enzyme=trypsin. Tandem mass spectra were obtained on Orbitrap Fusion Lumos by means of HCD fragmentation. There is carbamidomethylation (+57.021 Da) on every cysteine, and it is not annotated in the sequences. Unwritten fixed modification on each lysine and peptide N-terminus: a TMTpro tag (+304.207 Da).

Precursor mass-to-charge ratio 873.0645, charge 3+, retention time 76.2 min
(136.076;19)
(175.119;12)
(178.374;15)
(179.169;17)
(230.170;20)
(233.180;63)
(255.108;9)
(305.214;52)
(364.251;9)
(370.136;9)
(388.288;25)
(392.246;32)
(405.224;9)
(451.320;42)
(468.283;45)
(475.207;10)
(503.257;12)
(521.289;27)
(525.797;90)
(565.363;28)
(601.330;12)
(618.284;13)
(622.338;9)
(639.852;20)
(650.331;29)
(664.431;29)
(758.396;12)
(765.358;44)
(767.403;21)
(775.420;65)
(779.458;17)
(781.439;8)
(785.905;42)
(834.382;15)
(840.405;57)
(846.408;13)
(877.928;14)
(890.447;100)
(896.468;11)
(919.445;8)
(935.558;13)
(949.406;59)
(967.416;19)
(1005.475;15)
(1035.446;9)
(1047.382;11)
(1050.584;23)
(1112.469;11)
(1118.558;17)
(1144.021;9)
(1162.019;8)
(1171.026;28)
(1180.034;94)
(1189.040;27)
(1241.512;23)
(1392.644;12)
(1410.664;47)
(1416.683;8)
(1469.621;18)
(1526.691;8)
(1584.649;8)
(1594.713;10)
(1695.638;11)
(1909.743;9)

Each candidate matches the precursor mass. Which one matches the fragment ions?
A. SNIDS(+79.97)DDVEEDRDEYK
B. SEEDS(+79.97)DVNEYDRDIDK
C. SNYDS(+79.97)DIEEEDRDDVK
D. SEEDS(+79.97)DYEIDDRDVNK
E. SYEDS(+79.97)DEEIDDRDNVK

(D)
The counts of b and y ions that match are 2 for A, 7 for B, 2 for C, 15 for D and 10 for E.

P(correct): 0.99
Identified fragments: 136.076 immonium Y, 305.214 tag ion, 364.251 a1, 392.246 b1, 451.320 y1, 468.283 y5++, 521.289 b2, 525.797 y6++, 565.363 y2, 622.338 a3, 639.852 y8++, 650.331 b3, 664.431 y3, 765.358 b4, 779.458 y4, 785.905 y10++, 834.382 b5-H3PO4, 840.405 p-H3PO4+++, 877.928 y12-H3PO4++, 935.558 y5, 949.406 b6-H3PO4, 1047.382 b6, 1050.584 y6, 1112.469 b7-H3PO4, 1241.512 b8-H3PO4, 1469.621 b10-H3PO4, 1584.649 b11-H3PO4